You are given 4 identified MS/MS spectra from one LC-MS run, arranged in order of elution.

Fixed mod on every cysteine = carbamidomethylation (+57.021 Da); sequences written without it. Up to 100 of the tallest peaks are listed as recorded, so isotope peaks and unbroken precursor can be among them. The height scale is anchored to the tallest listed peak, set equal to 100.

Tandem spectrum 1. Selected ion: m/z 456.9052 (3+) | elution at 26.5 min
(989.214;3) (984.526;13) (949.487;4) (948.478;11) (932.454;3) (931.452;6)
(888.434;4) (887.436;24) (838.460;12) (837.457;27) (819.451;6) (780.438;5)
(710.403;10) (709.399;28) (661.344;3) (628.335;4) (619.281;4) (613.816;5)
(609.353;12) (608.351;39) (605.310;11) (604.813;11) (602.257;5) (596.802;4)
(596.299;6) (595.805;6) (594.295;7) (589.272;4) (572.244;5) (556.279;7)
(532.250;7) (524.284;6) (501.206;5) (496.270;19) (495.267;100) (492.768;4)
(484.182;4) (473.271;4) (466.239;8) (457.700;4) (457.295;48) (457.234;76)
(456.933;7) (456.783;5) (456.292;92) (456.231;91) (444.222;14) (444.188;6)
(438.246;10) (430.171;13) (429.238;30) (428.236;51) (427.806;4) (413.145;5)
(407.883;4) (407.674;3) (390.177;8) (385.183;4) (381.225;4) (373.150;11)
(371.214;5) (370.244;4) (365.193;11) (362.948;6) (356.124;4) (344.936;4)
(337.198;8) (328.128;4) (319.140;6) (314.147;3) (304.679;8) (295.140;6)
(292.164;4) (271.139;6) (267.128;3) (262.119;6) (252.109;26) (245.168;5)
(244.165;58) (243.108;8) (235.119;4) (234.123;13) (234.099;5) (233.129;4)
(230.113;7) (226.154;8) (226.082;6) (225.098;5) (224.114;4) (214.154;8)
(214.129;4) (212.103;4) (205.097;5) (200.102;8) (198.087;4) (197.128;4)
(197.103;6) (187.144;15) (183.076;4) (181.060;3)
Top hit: AAQNFGATLGGHPK
Posterior probability: 0.99
Cleavages seen: 11 of 13
Organism: Chaetomium thermophilum
What each peak is: 244.165 (y2) | 381.225 (y3) | 438.246 (y4) | 495.267 (y5) | 608.351 (y6) | 304.679 (y6(2+)) | 709.399 (y7) | 780.438 (y8) | 837.457 (y9) | 984.526 (y10) | 492.768 (y10(2+)) | 613.816 (y12(2+)) | 271.139 (b3) | 385.183 (b4) | 532.250 (b5) | 589.272 (b6) | 226.154 (y2-18) | 819.451 (y9-18) | 604.813 (y12-18(2+)) | 605.310 (y12-17(2+)) | 572.244 (b6-17) | 200.102 (int(AQ)) | 205.097 (int(FG)) | 212.103 (int(GAT-18)) | 230.113 (int(GAT)) | 234.123 (int(NF-28)) | 235.119 (int(HP)) | 243.108 (int(QN)) | 252.109 (int(GGH)) | 262.119 (int(NF)) | 314.147 (int(AQN)) | 319.140 (int(NFG)) | 365.193 (int(LGGH)) | 390.177 (int(QNF)) | 245.168 (y2 M+1) | 496.270 (y5 M+1) | 609.353 (y6 M+1) | 710.403 (y7 M+1) | 838.460 (y9 M+1)
Looks chimeric with: LKQIPEHSVYR (3+), giving 370.244 (b3) | 524.284 (y4) | 661.344 (y5) | 887.436 (y7)

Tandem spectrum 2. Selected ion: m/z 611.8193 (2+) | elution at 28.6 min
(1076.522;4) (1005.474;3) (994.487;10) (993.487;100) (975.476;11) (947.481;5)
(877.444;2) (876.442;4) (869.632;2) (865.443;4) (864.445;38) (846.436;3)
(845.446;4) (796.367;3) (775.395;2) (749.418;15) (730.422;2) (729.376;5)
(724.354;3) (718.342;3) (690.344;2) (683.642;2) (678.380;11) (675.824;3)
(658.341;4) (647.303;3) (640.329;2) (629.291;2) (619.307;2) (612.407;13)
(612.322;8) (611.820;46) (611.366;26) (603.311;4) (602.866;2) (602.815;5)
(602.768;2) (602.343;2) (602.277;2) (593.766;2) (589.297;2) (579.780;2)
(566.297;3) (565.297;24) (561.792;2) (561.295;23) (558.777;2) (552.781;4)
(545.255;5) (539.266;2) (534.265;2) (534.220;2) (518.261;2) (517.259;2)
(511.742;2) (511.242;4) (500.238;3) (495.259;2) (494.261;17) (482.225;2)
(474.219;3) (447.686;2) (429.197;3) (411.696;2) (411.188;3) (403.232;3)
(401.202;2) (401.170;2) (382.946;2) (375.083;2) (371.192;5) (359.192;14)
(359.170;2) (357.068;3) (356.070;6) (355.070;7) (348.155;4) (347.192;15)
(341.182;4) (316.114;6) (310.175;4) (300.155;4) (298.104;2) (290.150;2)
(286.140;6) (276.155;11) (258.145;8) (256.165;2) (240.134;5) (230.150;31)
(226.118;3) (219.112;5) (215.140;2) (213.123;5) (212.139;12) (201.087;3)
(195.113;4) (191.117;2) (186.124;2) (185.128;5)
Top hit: TKEDAIAFAEK
Posterior probability: 0.99
Cleavages seen: 10 of 10
Organism: Chaetomium thermophilum
What each peak is: 276.155 (y2) | 347.192 (y3) | 494.261 (y4) | 565.297 (y5) | 678.380 (y6) | 749.418 (y7) | 864.445 (y8) | 993.487 (y9) | 561.295 (y10(2+)) | 230.150 (b2) | 359.192 (b3) | 474.219 (b4) | 545.255 (b5) | 658.341 (b6) | 729.376 (b7) | 876.442 (b8) | 947.481 (b9) | 1076.522 (b10) | 258.145 (y2-18) | 846.436 (y8-18) | 975.476 (y9-18) | 552.781 (y10-17(2+)) | 212.139 (b2-18) | 213.123 (b2-17) | 341.182 (b3-18) | 640.329 (b6-18) | 517.259 (a5) | 602.815 (p-18(2+)) | 611.820 (p(2+)) | 185.128 (int(AI)) | 191.117 (int(AF-28)) | 201.087 (int(AE)) | 219.112 (int(AF)) | 256.165 (int(AIA)) | 290.150 (int(AFA)) | 298.104 (int(EDA-18)) | 300.155 (int(DAI)) | 316.114 (int(EDA)) | 348.155 (int(FAE)) | 371.192 (int(DAIA)) | 403.232 (int(AIAF)) | 429.197 (int(EDAI)) | 495.259 (y4 M+1) | 561.792 (y10(2+) M+1) | 566.297 (y5 M+1) | 603.311 (p-18(2+) M+1) | 612.322 (p(2+) M+1) | 865.443 (y8 M+1) | 877.444 (b8 M+1) | 994.487 (y9 M+1)

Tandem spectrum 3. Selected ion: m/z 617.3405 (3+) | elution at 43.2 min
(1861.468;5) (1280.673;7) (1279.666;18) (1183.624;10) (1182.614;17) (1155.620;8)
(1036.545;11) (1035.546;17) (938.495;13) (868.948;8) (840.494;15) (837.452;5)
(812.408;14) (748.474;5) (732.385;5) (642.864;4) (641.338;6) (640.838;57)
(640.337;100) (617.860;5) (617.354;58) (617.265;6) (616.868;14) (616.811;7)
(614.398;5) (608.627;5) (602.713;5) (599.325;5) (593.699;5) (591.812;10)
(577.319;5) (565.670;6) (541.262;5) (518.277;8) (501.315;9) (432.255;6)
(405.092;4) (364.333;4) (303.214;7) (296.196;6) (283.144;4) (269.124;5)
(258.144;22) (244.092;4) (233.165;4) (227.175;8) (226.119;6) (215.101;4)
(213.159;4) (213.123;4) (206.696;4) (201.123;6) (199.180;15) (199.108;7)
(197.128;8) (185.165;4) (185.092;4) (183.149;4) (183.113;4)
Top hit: SAVLTVPPFYTIEEKR
Posterior probability: 0.85
Cleavages seen: 6 of 15
Organism: Chaetomium thermophilum
What each peak is: 303.214 (y2) | 432.255 (y3) | 938.495 (y7) | 1182.614 (y9) | 591.812 (y9(2+)) | 1279.666 (y10) | 640.337 (y10(2+)) | 258.144 (b3) | 183.113 (int(TV-18)) | 185.165 (int(VL-28)) | 197.128 (int(VP)) | 201.123 (int(TV)) | 213.159 (int(VL)) | 640.838 (y10(2+) M+1) | 641.338 (y10(2+) M+2) | 1183.624 (y9 M+1) | 1280.673 (y10 M+1)

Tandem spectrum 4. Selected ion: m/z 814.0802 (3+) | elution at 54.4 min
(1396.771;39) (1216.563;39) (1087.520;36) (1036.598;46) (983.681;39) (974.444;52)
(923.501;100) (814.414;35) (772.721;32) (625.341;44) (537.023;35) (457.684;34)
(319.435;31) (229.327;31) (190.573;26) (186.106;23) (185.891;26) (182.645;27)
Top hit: KSGTGVEDAELESTLAQVMTVFK
Posterior probability: 0.90
Cleavages seen: 6 of 22
Organism: Chaetomium thermophilum
What each peak is: 625.341 (y5) | 923.501 (y8) | 1036.598 (y9) | 974.444 (b10) | 1087.520 (b11) | 1216.563 (b12)

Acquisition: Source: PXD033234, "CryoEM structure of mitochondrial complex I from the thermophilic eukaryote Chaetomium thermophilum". Organism of origin: Thermochaetoides thermophila. Mitochondrial complex I was purified from the thermophilic fungus Chaetomium thermophilum for a cryo-EM structure study. A single proteomic run checks the protein composition of the purified complex. Conditions of this sample: material: purified mitochondrial complex I. Digest: trypsin. Spectra were acquired by HCD fragmentation; the instrument was Orbitrap Fusion Lumos.